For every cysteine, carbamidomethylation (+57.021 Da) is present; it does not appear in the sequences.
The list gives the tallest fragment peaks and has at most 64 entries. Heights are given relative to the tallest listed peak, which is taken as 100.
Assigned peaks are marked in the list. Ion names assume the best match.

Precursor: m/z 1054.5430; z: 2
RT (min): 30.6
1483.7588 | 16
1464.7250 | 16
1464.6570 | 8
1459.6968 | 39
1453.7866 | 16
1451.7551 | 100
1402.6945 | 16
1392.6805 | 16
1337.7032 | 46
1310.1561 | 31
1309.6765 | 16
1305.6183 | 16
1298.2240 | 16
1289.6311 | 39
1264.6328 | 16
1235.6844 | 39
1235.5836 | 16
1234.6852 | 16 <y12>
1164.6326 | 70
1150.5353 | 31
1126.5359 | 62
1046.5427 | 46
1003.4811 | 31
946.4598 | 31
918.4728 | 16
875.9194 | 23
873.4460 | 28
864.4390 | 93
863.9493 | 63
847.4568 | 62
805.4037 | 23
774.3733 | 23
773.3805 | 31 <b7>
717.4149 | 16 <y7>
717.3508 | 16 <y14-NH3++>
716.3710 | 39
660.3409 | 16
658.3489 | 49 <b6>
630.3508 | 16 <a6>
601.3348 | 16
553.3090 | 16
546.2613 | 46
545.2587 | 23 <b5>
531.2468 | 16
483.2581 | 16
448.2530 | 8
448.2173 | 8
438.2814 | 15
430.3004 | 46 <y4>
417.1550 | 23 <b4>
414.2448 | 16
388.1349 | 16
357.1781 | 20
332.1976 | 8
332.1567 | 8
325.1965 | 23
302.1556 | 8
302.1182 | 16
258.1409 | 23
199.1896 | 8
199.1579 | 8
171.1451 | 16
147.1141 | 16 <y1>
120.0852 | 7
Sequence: VSDDKIDTAGFLEASEALVK (0.90)
Formula: C92H150N22O34 | Monoisotopic mass: 2107.0685 Da | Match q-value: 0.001 | Stretches of unproven order: V1-D4, A9-E13, A14-E16, A17-V19

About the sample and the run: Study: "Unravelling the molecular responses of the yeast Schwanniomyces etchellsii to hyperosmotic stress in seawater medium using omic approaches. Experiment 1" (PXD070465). Sample details: organism: Schwanniomyces etchellsii; strain: CECT 11406; material: yeast cells. Peptides were generated by digestion with trypsin. Source instrument: TripleTOF 6600+.